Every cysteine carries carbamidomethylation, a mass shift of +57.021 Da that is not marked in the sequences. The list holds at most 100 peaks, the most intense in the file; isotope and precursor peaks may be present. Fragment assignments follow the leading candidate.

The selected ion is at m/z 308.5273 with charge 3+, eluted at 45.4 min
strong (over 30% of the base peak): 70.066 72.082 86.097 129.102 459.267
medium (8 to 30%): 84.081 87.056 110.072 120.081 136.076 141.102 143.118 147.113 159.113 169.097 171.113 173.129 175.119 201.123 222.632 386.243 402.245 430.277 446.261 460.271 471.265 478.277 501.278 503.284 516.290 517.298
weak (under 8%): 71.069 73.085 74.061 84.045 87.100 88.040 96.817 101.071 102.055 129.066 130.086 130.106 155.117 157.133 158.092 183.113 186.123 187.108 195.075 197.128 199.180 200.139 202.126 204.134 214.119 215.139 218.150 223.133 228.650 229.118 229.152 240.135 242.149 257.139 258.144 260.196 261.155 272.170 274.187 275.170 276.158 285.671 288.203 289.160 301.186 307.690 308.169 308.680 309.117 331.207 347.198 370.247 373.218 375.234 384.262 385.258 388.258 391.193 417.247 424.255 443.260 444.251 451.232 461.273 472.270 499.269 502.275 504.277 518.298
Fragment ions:
m/z 70.07: imm. P
m/z 71.07: imm. P iso1
m/z 72.08: imm. V
m/z 73.09: imm. V iso1
m/z 86.10: imm. L/I
m/z 87.10: imm. L/I iso1
m/z 141.10: a2
m/z 158.09: y1-NH3
m/z 169.10: b2
m/z 175.12: y1
m/z 228.65: y4 2+
m/z 229.15: y4 2+ iso1
m/z 240.14: internal-VSA-H2O
m/z 258.14: internal-VSA
m/z 288.20: y2
m/z 385.26: y3
Sequence: PALVSAPLR
Probability: 0.65
Lower-ranked matches: another sequence or form - 0.35
Neutral mass: 922.560 Da

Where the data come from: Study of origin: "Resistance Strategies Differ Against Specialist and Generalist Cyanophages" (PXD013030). Sample details: organism: Synechococcus; treatment: cyanophage infection. The peptides come from proteins digested with trypsin. Which instrument and fragmentation? Q Exactive and HCD.